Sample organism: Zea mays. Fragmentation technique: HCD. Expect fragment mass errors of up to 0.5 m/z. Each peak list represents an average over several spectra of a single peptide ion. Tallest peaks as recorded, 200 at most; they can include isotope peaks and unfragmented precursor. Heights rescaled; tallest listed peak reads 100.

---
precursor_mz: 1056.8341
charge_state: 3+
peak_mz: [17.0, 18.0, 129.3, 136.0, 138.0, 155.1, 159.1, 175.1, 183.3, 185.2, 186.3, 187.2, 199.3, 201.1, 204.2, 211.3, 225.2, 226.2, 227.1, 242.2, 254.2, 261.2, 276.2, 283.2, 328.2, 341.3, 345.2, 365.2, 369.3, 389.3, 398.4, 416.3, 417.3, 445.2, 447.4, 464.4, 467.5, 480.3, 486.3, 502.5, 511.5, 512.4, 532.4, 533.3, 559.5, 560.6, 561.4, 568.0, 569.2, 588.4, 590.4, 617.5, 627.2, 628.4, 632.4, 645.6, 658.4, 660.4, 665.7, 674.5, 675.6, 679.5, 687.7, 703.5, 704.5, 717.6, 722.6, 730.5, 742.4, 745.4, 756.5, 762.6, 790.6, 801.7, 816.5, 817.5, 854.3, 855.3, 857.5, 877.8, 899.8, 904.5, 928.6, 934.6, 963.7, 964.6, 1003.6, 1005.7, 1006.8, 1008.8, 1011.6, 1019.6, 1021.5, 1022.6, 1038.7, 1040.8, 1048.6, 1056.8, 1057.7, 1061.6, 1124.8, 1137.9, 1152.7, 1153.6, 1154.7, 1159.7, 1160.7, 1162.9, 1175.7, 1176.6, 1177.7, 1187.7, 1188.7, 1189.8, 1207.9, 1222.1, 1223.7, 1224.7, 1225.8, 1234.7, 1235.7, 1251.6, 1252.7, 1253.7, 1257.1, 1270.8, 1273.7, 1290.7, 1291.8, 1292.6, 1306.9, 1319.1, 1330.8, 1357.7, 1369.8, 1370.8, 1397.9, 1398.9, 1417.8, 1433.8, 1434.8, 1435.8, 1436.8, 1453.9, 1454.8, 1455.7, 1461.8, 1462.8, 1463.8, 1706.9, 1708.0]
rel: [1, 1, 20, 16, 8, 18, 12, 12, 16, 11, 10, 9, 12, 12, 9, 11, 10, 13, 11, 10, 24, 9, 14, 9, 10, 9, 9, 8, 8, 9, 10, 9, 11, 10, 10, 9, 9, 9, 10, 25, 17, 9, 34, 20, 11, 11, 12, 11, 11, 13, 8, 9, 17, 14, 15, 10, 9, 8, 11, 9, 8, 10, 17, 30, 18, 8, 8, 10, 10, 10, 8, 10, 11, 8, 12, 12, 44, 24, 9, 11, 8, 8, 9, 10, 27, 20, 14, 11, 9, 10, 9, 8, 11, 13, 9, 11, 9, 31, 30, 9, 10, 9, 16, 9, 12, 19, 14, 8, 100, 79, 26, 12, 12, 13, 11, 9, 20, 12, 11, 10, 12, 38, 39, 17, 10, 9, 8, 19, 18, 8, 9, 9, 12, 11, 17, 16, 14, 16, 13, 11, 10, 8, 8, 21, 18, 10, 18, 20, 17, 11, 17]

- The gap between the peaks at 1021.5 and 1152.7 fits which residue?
  The spacing of 131.2 matches methionine (M), whose residue mass is 131.0.

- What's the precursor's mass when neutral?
  By the relation M = (m/z − 1.00728) × 3, M is 3167.480 Da.

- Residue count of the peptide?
  28 residues in total.

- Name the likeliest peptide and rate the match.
  QLRPYM(+15.99)ESMVPLPGVYDPDFNAANQGSR
Probability correct: 98%
Not ruled out: none in contention

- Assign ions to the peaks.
  225.2 is b2-NH3+ | 242.2 is b2+ | 398.4 is b3+ | 447.4 is y4+ | 511.5 is b8++ | 561.4 is y5+ | 632.4 is y6+ | 658.4 is b5+ | 703.5 is y7+ | 704.5 is y7+ M+1 | 817.5 is y8+ | 854.3 is y16++ | 1003.6 is b8-H2O+ | 1021.5 is b8+ | 1152.7 is b9+ | 1153.6 is b9+ M+1 | 1234.7 is b10-NH3+ | 1251.6 is b10+ | 1330.8 is b11-H2O+ | 1433.8 is a12+ | 1461.8 is b12+ | 1462.8 is b12+ M+1

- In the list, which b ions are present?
  b2, b3, b5, b8, b9, b10 and b12.